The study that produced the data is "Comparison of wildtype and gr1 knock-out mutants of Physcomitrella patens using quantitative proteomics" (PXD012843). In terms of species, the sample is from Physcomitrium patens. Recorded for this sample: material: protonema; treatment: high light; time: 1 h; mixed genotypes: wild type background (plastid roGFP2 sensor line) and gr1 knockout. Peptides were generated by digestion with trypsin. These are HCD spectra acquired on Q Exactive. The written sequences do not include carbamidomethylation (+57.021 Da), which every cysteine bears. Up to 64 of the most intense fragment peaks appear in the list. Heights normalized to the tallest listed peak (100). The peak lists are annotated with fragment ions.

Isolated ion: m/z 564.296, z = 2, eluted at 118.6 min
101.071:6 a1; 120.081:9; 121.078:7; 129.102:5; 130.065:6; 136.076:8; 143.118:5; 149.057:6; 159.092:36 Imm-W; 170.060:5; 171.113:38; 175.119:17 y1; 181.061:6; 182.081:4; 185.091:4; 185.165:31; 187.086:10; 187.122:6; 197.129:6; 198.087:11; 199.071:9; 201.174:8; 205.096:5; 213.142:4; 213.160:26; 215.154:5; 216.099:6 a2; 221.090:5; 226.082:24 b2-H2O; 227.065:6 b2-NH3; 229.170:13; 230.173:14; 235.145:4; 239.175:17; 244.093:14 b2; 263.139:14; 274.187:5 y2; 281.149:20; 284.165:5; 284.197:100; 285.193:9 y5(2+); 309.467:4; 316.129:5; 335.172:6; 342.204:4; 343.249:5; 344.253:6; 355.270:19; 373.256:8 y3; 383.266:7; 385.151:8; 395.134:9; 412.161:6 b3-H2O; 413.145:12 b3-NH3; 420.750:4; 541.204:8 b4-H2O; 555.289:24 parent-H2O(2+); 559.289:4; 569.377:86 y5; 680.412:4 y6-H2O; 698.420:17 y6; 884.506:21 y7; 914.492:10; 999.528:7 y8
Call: QDWEPVVVR, probability 99%
Molecular formula: C51H78N14O15 | Monoisotopic mass: 1126.5771 Da | Intensity explained: 38% | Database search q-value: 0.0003